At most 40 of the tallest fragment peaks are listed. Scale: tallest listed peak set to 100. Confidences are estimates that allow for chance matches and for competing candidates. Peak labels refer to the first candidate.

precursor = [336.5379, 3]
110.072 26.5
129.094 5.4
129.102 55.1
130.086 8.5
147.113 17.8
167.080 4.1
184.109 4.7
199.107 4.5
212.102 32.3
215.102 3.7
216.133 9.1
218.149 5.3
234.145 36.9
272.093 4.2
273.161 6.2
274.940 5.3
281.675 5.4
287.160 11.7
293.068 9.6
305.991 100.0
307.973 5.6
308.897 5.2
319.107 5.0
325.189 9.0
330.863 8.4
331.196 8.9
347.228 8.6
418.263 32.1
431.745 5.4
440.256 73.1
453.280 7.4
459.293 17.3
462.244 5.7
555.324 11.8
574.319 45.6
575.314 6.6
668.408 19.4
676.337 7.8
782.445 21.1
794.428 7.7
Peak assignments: {"y_1": 147.113, "y_2": 234.145, "y_3": 347.228, "y_4": 418.263, "y_5": 555.324, "y_6": 668.408, "y_7": 782.445, "y_8++": 440.256, "b_4": 453.280, "b_6++": 331.196, "y_1-H2O": 129.102, "y_1-NH3": 130.086, "y_2-H2O": 216.133, "y_8-NH3++": 431.745, "b_5-NH3++": 287.160, "precursor-NH3+++": 330.863, "int(PN-CO)": 184.109, "int(PN)": 212.102, "int(PNL)": 325.189, "int(PNLH)": 462.244, "imm H": 110.072}
Peptide matches: {"KPNLHALSK": "99%"}
PTMs: none; Chemical formula: C45H78N14O12; Monoisotopic mass: 1006.5924 Da; Error: -0.5 ppm; From protein: Spindle and centriole-associated protein 1 (SPICE1, Q8N0Z3); Measured neutral mass: 1006.592 Da

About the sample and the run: Species of origin: Homo sapiens. The peptides result from digestion with trypsin. Fragmentation type: HCD.